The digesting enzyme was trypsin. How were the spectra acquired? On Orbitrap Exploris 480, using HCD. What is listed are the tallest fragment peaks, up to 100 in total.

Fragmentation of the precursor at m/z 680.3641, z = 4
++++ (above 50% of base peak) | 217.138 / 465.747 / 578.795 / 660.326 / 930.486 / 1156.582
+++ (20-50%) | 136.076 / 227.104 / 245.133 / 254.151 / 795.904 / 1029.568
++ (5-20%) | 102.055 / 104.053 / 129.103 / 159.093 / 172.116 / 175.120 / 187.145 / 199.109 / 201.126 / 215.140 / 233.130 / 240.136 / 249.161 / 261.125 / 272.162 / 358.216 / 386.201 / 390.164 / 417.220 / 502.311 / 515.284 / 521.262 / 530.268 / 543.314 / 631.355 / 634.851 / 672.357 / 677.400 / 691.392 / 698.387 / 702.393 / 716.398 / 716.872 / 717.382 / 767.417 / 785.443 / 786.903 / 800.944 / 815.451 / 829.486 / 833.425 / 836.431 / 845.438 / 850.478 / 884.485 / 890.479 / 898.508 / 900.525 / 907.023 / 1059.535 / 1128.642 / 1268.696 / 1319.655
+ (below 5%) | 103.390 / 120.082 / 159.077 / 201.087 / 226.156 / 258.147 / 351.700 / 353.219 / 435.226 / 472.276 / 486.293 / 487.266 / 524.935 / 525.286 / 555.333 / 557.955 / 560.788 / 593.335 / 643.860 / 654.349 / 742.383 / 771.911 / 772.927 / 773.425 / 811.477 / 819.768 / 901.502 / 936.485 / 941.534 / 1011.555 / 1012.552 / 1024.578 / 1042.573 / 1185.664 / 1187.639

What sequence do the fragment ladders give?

With m/z 680.3641 and charge 4+, the precursor has a neutral mass of 2717.427 Da.

Series: y; read from: C-terminus; start: water plus a proton (19.018):
y1 175.120: +156.102 = R
y? 502.311: +327.191 = an unresolved gap
y? 631.355: +129.044 = E
y? 702.393: +71.038 = A
y? 833.425: +131.032 = M
y? 930.486: +97.061 = P
y? 1059.535: +129.049 = E
y? 1156.582: +97.047 = P
y? 1319.655: +163.073 = Y
Last y -> MH+ (whole peptide): 1398.78 = an unresolved gap

Stepping through the b ions from the N-terminus, beginning from a proton (1.007):
b2 245.133: +244.126 = a gap that fits F + P, or L/I + M (order open)
b3 358.216: +113.083 = L/I
b4 487.266: +129.050 = E
b6 716.398: +229.132 = a gap that fits K + T (order open)
b7 829.486: +113.088 = L/I
b8 900.525: +71.039 = A
b9 1029.568: +129.043 = E
b10 1128.642: +99.074 = V
b11 1185.664: +57.022 = G

Joining the ladders at b 1185.664 and y 1319.655: 214.12 = a gap that fits L/I + T (order open)

Combined: [244.126]LE[229.132]LAEVG[214.12]YPEPMAE[327.191]R. These steps give only the mass of each gap. L stands for leucine or isoleucine, which have the same mass.

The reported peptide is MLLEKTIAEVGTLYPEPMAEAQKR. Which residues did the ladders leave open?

244.126 = ML (calculated 244.125)
229.132 = KT (calculated 229.143)
214.12 = TL (calculated 214.132)
327.191 = AQK (calculated 327.191)
Whole peptide: calculated 2717.413 Da, measured 2717.427.

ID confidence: 99%
Annotated peaks: 102.055 (E immonium), 104.053 (M immonium), 136.076 (Y immonium), 159.077 (int(GT)), 175.120 (y1), 187.145 (int(TI-CO)), 199.109 (int(PE-CO)), 201.087 (int(AE)), 215.140 (int(TI)), 217.138 (a2), 227.104 (int(PE)), 233.130 (int(YP-CO)), 240.136 (int(EK-H2O)), 245.133 (b2), 254.151 (int(GTL-H2O)), 258.147 (int(EK)), 261.125 (int(YP)), 272.162 (int(GTL)), 351.700 (y6 2+), 358.216 (b3), 386.201 (y10 3+), 390.164 (int(YPE)), 417.220 (y7 2+), 435.226 (int(GTLY)), 465.747 (y8 2+), 472.276 (int(LEKT)), 487.266 (b4), 502.311 (y4), 515.284 (b9 2+), 521.262 (y9-H2O 2+), 530.268 (y9 2+), 578.795 (y10 2+), 593.335 (b11 2+), 631.355 (y5), 634.851 (b12-H2O 2+), 643.860 (b12 2+), 660.326 (y11 2+), 691.392 (b13-H2O 2+), 698.387 (b6-H2O), 702.393 (y6), 716.398 (b6), 716.872 (y12 2+), 772.927 (b14-H2O 2+), 773.425 (b14-NH3 2+), 786.903 (y14-H2O 2+), 795.904 (y14 2+), 811.477 (b7-H2O), 829.486 (b7), 833.425 (y7), 836.431 (y15-H2O 2+), 845.438 (y15 2+), 900.525 (b8), 930.486 (y8), 936.485 (y17-H2O 2+), 1011.555 (b9-H2O), 1012.552 (b9-NH3), 1029.568 (b9), 1059.535 (y9), 1128.642 (b10), 1156.582 (y10), 1185.664 (b11), 1268.696 (b12-H2O), 1319.655 (y11)